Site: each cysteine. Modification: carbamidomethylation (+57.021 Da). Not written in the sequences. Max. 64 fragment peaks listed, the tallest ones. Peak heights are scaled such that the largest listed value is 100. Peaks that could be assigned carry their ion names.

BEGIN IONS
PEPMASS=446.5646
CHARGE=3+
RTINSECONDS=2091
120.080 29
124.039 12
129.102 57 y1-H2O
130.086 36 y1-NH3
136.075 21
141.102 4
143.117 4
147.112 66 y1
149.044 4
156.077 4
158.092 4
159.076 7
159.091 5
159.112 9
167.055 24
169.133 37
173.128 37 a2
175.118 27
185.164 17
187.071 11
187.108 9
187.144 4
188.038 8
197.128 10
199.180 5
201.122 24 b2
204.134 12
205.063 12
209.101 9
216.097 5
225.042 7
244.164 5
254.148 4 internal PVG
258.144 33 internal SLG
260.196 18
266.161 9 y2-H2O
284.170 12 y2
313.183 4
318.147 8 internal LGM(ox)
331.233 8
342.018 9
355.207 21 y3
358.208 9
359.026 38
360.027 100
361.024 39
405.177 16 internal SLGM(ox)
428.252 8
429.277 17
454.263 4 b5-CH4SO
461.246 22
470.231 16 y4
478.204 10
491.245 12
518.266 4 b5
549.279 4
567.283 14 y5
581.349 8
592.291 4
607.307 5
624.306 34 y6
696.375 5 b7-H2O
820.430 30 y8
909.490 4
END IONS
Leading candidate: ISLGM(ox)PVGPN(deam)AHK - confident
Modifications: oxidation on M5 and deamidation on N10
Error: -6.7 ppm
Protein match: Splicing factor 3B subunit 2 (Sf3b2, Q3UJB0)
Species: Mus musculus
Neutral mass: 1336.672 Da

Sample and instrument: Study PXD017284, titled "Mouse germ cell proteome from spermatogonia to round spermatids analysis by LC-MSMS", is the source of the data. Organism of origin: Mus musculus. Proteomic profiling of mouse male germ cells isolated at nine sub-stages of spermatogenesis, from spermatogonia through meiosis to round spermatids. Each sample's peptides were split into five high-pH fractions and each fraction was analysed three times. Sample details: material: male germ cells; fraction: fraction 3. Proteolysis was carried out with trypsin. Measured on Q Exactive HF (HCD).